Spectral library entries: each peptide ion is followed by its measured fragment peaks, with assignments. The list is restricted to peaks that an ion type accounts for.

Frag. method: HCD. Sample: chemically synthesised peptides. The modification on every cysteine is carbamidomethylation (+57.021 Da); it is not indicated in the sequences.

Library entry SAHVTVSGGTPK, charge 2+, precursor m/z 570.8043
110.07 0.098 immonium H
129.10 0.024 y1-H2O
131.08 0.013 a2
147.11 0.015 y1
159.08 0.015 b2
209.14 0.034 int HV-CO
226.16 0.036 y2-H2O
237.13 0.087 int HV
244.17 0.244 y2
278.12 0.086 b3-H2O
296.14 0.578 b3
345.21 0.018 y3
367.21 0.065 a4
395.20 0.305 b4
459.26 0.041 y5
478.24 0.026 b5-H2O
482.76 0.162 y10-H2O++
491.77 1.000 y10++
496.25 0.082 b5
527.29 0.071 y11++
528.28 0.014 y6-H2O
546.29 0.118 y6
561.80 0.512 precursor-H2O++
577.31 0.064 b6-H2O
595.32 0.050 b6
627.35 0.014 y7-H2O
645.36 0.117 y7
682.35 0.024 b7
721.36 0.012 b8-H2O
728.39 0.068 y8-H2O
739.37 0.028 b8
746.40 0.646 y8
796.40 0.025 b9
827.46 0.041 y9-H2O
845.47 0.401 y9
869.45 0.012 a10
879.43 0.040 b10-H2O
897.44 0.095 b10
982.54 0.029 y10
Probability: 99%